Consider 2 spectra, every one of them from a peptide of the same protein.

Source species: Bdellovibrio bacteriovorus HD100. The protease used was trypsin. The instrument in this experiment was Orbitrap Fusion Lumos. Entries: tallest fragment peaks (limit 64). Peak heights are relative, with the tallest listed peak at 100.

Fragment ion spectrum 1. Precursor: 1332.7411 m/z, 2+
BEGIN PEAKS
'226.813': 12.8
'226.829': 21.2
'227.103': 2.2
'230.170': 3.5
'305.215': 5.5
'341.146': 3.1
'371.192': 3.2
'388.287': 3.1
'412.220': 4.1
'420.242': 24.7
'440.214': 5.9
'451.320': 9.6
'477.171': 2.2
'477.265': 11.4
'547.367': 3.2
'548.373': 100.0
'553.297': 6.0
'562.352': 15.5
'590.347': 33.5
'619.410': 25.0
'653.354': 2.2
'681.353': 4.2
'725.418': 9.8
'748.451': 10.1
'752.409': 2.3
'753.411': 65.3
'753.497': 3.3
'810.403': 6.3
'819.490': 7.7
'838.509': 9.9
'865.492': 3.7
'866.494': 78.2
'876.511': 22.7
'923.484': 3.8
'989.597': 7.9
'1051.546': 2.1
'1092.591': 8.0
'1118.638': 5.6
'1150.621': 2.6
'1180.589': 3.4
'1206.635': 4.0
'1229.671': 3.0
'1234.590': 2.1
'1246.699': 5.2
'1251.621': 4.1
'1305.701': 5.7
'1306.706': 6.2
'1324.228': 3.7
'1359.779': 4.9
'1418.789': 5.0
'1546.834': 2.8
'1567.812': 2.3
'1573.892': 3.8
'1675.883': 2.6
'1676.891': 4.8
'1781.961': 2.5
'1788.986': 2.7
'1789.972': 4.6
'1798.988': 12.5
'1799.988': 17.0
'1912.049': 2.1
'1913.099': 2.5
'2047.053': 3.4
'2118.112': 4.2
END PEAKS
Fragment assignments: {"y1": 451.320, "y2": 548.373, "y3": 619.410, "y4": 748.451, "y5": 819.490, "y6": 876.511, "y7": 989.597, "y8": 1118.638, "y9": 1246.699, "y10": 1359.779, "y15": 1798.988, "b1": 420.242, "b2": 477.265, "b3": 590.347, "b4": 753.411, "b5": 866.494, "b7": 1092.591, "b9": 1206.635, "b10": 1305.701, "b11": 1418.789, "b12": 1546.834, "b13": 1675.883, "b14": 1788.986, "y9-NH3": 1229.671, "y15-NH3": 1781.961, "a3": 562.352, "a4": 725.418, "precursor-NH3++": 1324.228, "int PE": 227.103, "int PEGG": 341.146, "int IQE": 371.192, "int PEGGV": 440.214, "int PEGGVI": 553.297, "intact tag": 305.215, "b10 isotope": 1306.706, "b13 isotope": 1676.891, "y15 isotope": 1799.988}
Leading candidate: (+304.21)-DGIYLPEGGVIQEIGAEAPK(+304.21) - 99%

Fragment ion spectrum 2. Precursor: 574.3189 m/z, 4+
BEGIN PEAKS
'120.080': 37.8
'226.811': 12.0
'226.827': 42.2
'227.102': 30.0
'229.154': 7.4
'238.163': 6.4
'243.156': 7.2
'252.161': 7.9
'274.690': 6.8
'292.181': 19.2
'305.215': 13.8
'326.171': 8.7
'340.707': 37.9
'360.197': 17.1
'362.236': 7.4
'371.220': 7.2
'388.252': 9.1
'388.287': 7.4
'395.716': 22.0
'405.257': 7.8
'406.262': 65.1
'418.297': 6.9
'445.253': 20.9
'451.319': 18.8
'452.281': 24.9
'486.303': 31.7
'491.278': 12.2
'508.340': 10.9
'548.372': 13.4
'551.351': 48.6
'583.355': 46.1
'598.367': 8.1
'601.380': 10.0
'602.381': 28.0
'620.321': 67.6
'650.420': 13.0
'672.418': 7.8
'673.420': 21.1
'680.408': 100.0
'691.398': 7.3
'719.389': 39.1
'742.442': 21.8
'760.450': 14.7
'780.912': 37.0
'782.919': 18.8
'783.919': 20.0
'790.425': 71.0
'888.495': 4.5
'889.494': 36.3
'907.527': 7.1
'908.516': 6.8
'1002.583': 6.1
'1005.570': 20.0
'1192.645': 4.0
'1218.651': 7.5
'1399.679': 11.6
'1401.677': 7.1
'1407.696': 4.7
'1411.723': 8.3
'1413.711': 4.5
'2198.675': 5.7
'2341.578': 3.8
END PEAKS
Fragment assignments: {"y4": 486.303, "y5": 583.355, "y5++": 292.181, "y6": 680.408, "y6++": 340.707, "y8": 908.516, "y9": 1005.570, "b1": 362.236, "b2": 491.278, "b3": 620.321, "b4": 719.389, "b5": 790.425, "b6": 889.494, "b7": 1002.583, "b9": 1218.651, "a4": 691.398, "int PE": 227.102, "int PEV": 326.171, "intact tag": 305.215}
Leading candidate: (+304.21)-GEEVAVLTDAPEVPPPITR - 99%

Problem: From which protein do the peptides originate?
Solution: Copper-containing nitrite reductase (Bd2608, Q6MK08).

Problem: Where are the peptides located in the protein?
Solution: GEEVAVLTDAPEVPPPITR (30-48), DGIYLPEGGVIQEIGAEAPK (335-354).

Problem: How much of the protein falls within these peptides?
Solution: 39 of its 471 residues (8%).